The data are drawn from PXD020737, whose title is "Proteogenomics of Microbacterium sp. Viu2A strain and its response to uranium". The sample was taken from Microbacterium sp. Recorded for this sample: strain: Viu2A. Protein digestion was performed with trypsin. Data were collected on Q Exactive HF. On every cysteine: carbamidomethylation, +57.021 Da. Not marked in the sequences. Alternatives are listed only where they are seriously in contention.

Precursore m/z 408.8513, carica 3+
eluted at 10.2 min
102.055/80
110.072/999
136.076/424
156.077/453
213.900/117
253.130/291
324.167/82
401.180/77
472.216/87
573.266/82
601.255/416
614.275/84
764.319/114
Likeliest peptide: RDEAEYHAPH, 0.99
Molecular formula: C52H73N17O18; Matched intensity: 94%; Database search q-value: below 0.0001
Ion assignments:
imm E 102.055
imm H 110.072
imm Y 136.076
y1+ 156.077
y2+ 253.130
y3+ 324.167
b3+ 401.180
b4+ 472.216
a5+ 573.266
b5+ 601.255
b6+ 764.319